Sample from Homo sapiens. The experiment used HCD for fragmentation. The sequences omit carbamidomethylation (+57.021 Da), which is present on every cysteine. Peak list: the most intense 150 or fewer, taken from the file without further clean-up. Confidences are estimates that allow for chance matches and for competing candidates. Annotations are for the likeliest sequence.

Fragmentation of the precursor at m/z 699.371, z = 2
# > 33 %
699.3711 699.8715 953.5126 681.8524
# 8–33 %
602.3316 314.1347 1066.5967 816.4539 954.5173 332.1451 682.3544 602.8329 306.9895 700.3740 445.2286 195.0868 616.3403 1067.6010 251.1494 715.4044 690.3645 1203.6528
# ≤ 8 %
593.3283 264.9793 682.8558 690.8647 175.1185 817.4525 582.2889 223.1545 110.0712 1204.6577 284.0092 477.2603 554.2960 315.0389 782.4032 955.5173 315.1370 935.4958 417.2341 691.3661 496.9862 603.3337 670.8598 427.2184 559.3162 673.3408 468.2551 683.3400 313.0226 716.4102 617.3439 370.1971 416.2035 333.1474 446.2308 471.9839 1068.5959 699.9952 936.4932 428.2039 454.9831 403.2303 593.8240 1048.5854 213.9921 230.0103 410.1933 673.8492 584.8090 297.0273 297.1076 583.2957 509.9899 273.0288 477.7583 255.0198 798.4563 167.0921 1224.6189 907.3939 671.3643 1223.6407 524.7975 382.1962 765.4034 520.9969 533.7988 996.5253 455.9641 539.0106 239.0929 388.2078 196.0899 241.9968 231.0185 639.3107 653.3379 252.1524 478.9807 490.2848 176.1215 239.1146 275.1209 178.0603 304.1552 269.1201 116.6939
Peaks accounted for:
y1 +R: 175.1185
y3 +VE: 403.2303
y5 +GV: 559.3162
y6 +G: 616.3403
y7 +V: 715.4044
y8 +T: 816.4539
y9 +H: 953.5126
y9++: 477.2603
y10 +L: 1066.5967
y10++: 533.7988
y11 +H: 1203.6528
y11++: 602.3316
y12++ +H: 670.8598
b2 +GH: 195.0868
b3 +H: 332.1451
b4 +L: 445.2286
b5 +H: 582.2889
b6 +T: 683.3400
b7 +V: 782.4032
y9-H2O: 935.4958
y9-H2O++: 468.2551
y10-H2O: 1048.5854
y10-H2O++: 524.7975
y11-H2O++: 593.3283
b3-H2O: 314.1347
b4-H2O: 427.2184
a2: 167.0921
a4: 417.2341
a5: 554.2960
prec-H2O++: 690.3645
prec++: 699.3711
internal-HL-CO: 223.1545
internal-HT: 239.1146
internal-HL: 251.1494
internal-HHL: 388.2078
H immonium: 110.0712
y1 isotope: 176.1215
b2 isotope: 196.0899
internal-HL isotope: 252.1524
b3-H2O isotope: 315.1370
b3 isotope: 333.1474
b4 isotope: 446.2308
y9++ isotope: 477.7583
b5 isotope: 583.2957
y11++ isotope: 602.8329
y11++ 2nd isotope: 603.3337
y6 isotope: 617.3439
y12++ isotope: 671.3643
prec-H2O++ isotope: 690.8647
prec-H2O++ 2nd isotope: 691.3661
prec++ isotope: 699.8715
prec++ 2nd isotope: 700.3740
y7 isotope: 716.4102
y8 isotope: 817.4525
y9-H2O isotope: 936.4932
y9 isotope: 954.5173
y9 2nd isotope: 955.5173
y10 isotope: 1067.6010
y10 2nd isotope: 1068.5959
y11 isotope: 1204.6577
Candidate: GHHLHTVGGVVER (confidence 99%)
Share of listed intensity explained: 81%; Protein: RELT-like protein 1 (RELL1, Q8IUW5); Species: Homo sapiens; Order taken from the database: G9-V10, V11-E12